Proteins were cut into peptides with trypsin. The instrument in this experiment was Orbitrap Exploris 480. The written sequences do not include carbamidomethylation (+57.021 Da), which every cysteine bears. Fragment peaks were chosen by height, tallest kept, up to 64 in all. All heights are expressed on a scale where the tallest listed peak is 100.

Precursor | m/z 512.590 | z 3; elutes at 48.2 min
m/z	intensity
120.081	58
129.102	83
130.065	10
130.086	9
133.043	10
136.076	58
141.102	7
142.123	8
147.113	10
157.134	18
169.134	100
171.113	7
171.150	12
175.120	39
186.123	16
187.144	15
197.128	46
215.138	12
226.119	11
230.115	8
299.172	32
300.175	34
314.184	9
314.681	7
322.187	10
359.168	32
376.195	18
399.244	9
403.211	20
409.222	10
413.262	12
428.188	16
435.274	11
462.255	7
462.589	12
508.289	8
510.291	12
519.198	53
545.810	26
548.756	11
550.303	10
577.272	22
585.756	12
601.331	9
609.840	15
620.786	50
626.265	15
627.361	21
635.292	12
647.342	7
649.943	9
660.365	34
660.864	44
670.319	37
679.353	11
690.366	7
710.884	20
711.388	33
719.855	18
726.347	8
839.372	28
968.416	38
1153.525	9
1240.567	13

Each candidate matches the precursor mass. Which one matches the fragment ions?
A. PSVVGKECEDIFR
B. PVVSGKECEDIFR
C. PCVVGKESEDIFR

Final answer: B, PVVSGKECEDIFR. b and y ions with a match: 11 for A, 14 for B and 6 for C.

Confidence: very high, 99%
Labelled peaks: 175.12: y1, 322.19: y2, 435.27: y3, 550.30: y4, 839.37: y6, 968.42: y7, 548.76: y8++, 1153.53: y9, 577.27: y9++, 1240.57: y10, 620.79: y10++, 670.32: y11++, 719.86: y12++, 197.13: b2, 169.13: a2, 120.08: immonium F, 133.04: immonium C(cam)